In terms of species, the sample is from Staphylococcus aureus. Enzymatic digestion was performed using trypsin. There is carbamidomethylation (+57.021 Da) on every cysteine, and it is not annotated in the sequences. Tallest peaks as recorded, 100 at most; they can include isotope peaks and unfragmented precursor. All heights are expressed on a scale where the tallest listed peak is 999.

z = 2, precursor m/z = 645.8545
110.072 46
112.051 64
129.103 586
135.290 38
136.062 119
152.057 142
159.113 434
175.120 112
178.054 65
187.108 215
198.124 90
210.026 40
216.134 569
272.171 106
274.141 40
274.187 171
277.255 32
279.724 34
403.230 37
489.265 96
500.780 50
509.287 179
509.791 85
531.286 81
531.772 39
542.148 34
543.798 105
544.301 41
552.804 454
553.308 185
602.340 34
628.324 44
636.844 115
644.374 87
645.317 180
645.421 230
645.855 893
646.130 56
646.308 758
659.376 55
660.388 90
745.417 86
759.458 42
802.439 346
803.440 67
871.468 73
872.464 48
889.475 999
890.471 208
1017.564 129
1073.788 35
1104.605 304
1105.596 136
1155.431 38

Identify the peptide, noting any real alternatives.
SVSKSGTIQEVR
Match confidence: secure, 99%
Next best: nothing close

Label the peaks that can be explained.
159.113  a2
175.120  y1
187.108  b2
198.124  internal SK-H2O
216.134  internal SK
274.141  b3
274.187  y2
403.230  y3
489.265  b5
500.780  y9-NH3²⁺
509.287  y9²⁺
509.791  y9²⁺ M+1
531.286  y4
543.798  y10-H2O²⁺
544.301  y10-H2O²⁺ M+1
552.804  y10²⁺
553.308  y10²⁺ M+1
602.340  y11²⁺
636.844  p-H2O²⁺
645.855  p²⁺
745.417  y6
802.439  y7
803.440  y7 M+1
871.468  b9-NH3
872.464  b9-NH3 M+1
889.475  y8
890.471  y8 M+1
1017.564  y9
1104.605  y10

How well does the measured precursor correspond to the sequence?
The error is +0.4 ppm, given a calculated m/z of 645.8542.

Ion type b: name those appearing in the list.
b2, b3 and b5.

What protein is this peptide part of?
Small ribosomal subunit protein bS21 (rpsU, P66520), residues 22 to 33.